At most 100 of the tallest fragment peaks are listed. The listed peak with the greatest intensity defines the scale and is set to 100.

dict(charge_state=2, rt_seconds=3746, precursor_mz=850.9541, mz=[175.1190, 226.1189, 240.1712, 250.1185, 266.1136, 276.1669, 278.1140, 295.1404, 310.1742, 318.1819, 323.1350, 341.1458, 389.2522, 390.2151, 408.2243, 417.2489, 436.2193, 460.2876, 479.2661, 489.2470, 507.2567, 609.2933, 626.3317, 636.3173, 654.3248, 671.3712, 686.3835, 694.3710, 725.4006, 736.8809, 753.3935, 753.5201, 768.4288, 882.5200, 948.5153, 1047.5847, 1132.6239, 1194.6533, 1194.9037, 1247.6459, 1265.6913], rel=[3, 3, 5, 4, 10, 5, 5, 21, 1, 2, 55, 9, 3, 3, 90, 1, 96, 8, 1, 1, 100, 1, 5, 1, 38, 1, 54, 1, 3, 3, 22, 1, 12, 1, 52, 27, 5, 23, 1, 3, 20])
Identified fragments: 175.1190 y1 | 266.1136 b3 | 276.1669 y2 | 295.1404 a4 | 318.1819 AFV internal | 323.1350 b4 | 389.2522 y3 | 408.2243 a5 | 417.2489 AFVV internal | 436.2193 b5 | 460.2876 y4 | 489.2470 b6-H2O | 507.2567 b6 | 626.3317 a7 | 636.3173 b7-H2O | 654.3248 b7 | 686.3835 y6 | 725.4006 a8 | 753.3935 b8 | 948.5153 y8 | 1047.5847 y9 | 1194.6533 y10 | 1265.6913 y11
Putative peptide: (pyro)-QGPGIAFVVYPEALTR
Match confidence: 99%
Mods: cyclisation to pyroglutamate on the N-terminus; Neutral mass: 1699.894 Da; Residues the ladder does not order: Q1-P3, V9-Y10, P11-E12

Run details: The sample was prepared from Homo sapiens. The experiment used HCD for fragmentation.